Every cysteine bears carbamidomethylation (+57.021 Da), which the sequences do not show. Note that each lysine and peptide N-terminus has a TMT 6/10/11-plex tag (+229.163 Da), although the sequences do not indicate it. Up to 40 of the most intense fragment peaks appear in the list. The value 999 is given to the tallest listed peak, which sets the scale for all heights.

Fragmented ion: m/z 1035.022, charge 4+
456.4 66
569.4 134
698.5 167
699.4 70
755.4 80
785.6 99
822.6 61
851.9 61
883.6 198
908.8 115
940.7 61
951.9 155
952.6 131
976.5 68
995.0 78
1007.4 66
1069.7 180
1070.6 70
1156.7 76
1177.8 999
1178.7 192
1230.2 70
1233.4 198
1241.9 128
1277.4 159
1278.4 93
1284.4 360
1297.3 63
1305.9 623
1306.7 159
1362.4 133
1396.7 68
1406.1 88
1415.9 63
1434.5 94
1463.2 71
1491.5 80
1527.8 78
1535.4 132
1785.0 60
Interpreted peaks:
* 976.5 = y8
* 1233.4 = y11 +SGI
* 951.9 = y17^2
* 1177.8 = y21^2
* 785.6 = y21^3
* 1241.9 = y22^2 +Q
* 1277.4 = y23^2 +A
* 851.9 = y23^3
* 1305.9 = y24^2 +G
* 1362.4 = y25^2 +L
* 908.8 = y25^3
* 1406.1 = y26^2 +S
* 1434.5 = y27^2 +G
* 1463.2 = y28^2 +G
* 1491.5 = y29^2 +G
* 1785.0 = y35^2
* 456.4 = b2 +LL
* 569.4 = b3 +L
* 698.5 = b4 +E
* 755.4 = b5 +G
* 883.6 = b6 +Q
* 940.7 = b7 +G
* 1069.7 = b8 +E
* 1156.7 = b9 +S
* 1527.8 = b14
* 1284.4 = b36^3
* 699.4 = b4 M+1
* 1070.6 = b8 M+1
First choice: LLLEGQGESGGGSLGAQPLLQPSHYGQSGISMSHMDLR
How sure: almost certain, 99%
Mods: only the fixed ones
Elemental formula: C174[13C]4H287N50[15N]O58S2
Monoisotopic mass: 4136.0622 Da
Intensity explained: 80%
Bonds covered: 20 of 37
Protein: Signal transducer and activator of transcription 6 (STAT6, P42226)

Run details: The sample is from Homo sapiens. The protease used was trypsin. Data were collected with CID fragmentation on Orbitrap Fusion Lumos. Low-resolution MS/MS; allow 0.5 m/z on fragment masses.